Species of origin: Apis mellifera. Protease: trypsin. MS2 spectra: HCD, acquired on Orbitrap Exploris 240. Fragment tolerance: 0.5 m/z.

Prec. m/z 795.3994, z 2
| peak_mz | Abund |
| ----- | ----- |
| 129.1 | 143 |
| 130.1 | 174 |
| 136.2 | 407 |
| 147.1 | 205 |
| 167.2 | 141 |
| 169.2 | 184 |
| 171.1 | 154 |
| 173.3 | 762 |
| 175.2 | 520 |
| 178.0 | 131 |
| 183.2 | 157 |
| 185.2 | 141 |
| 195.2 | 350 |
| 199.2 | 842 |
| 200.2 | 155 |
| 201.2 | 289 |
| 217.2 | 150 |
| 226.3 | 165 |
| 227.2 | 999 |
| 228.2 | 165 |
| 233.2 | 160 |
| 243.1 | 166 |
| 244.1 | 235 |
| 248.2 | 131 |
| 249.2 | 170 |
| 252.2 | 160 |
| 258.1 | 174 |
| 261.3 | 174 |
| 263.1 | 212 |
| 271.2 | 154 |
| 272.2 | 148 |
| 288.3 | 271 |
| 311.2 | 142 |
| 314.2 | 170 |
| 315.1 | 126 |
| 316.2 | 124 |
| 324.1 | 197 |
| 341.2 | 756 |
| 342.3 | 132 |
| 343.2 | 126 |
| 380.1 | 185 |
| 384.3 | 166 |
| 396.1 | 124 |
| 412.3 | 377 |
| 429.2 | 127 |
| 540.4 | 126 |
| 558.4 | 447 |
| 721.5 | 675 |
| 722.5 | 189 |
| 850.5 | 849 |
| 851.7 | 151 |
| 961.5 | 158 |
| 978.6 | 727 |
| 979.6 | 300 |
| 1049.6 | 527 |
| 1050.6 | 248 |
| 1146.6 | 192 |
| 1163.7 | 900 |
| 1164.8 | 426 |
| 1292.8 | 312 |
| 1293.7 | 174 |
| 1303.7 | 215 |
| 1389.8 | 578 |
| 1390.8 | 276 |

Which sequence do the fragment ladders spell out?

Precursor m/z 795.3994, charge 2+, neutral mass 1588.784 Da.

With water plus a proton (19.018) as the starting point, the y ladder from the C-terminus reads:
y1 175.2: +156.2 = R
y2 288.3: +113.1 = L/I
y ion 558.4: +270.1 = a gap consistent with N + R
y ion 721.5: +163.1 = Y
y ion 850.5: +129.0 = E
y ion 978.6: +128.1 = K/Q
y ion 1049.6: +71.0 = A
y ion 1163.7: +114.1 = N
y ion 1292.8: +129.1 = E
y ion 1389.8: +97.0 = P
Intact peptide (MH+) less the final y ion: 200.0 = a gap consistent with A + E, or C + P, or L/I + S, or T + V

That gives [200.0]PENA(K/Q)EY[270.1]LR; these steps do not settle the rest. Read L as L or I.

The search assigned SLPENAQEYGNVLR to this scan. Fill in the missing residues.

200.0: SL, 200.116 by calculation
270.1: GNV, 270.133 by calculation
The peptide's calculated mass is 1588.785 Da.

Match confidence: almost certain
Fragment ions:
136.2	imm(Y)
173.3	a2+
175.2	y1+
183.2	b2-H2O+
201.2	b2+
288.3	y2+
540.4	y5-H2O+
558.4	y5+
721.5	y6+
722.5	y6+ iso1
850.5	y7+
851.7	y7+ iso1
978.6	y8+
979.6	y8+ iso1
1049.6	y9+
1050.6	y9+ iso1
1146.6	y10-NH3+
1163.7	y10+
1164.8	y10+ iso1
1292.8	y11+
1293.7	y11+ iso1
1389.8	y12+
1390.8	y12+ iso1